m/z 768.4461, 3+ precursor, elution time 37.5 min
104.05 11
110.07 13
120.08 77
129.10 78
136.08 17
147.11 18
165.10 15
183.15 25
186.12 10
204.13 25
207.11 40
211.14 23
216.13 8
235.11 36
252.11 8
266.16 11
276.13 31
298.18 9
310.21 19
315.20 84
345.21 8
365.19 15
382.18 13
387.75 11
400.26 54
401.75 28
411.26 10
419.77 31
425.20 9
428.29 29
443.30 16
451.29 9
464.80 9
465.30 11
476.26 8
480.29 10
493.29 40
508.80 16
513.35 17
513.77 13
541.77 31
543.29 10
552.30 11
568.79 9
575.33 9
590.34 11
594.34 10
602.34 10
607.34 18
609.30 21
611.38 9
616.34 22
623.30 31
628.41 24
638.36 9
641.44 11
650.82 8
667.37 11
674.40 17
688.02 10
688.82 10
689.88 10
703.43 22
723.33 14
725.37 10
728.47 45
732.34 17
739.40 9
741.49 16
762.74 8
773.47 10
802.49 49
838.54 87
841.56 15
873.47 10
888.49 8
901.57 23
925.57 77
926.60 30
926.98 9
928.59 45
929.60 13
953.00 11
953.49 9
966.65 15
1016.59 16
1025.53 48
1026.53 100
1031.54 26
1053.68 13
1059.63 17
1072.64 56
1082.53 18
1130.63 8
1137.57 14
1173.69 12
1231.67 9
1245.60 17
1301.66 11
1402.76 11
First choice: KHNIPLVVDNTFSPLSILPAK (0.99)
Mods: none
Theoretical neutral mass: 2302.3049 Da
Error: +5.0 ppm
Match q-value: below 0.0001
Protein's organism: Cellulophaga lytica
Neutral mass: 2302.316 Da
Peak assignments: y1 at 147.11; y3 at 315.20; y4 at 428.29; y6 at 628.41; y7 at 741.49; y8 at 838.54; y8²⁺ at 419.77; y9 at 925.57; y10 at 1072.64; y11 at 1173.69; y13 at 1402.76; b2 at 266.16; b4 at 493.29; b5 at 590.34; b6 at 703.43; b7 at 802.49; b7²⁺ at 401.75; b8 at 901.57; b8²⁺ at 451.29; b9 at 1016.59; b9²⁺ at 508.80; b10 at 1130.63; b11 at 1231.67; b11²⁺ at 616.34; b12²⁺ at 689.88; y1-H2O at 129.10; y3-NH3 at 298.18; y4-NH3 at 411.26; y6-NH3 at 611.38; b4-NH3 at 476.26; b11-H2O²⁺ at 607.34; b16-NH3²⁺ at 873.47; a4 at 465.30; int IP-CO at 183.15; int FS-CO at 207.11; int IP at 211.14; int FS at 235.11; int HN at 252.11; int PLV at 310.21; int HNI at 365.19; int PLVVDN at 638.36; H immonium at 110.07; F immonium at 120.08

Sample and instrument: Organisms in this study: Cellulophaga lytica and Pseudosulfitobacter pseudonitzschiae. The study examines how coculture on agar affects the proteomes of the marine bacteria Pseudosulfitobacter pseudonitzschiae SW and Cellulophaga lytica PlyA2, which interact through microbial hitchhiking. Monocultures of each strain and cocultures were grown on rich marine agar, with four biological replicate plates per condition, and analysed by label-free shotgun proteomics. Recorded for this sample: material: cells from agar colonies; medium: RMAR agar (1.2% agar). Proteolytic enzyme: trypsin. Precursors were fragmented using HCD; instrument: Orbitrap Exploris 480.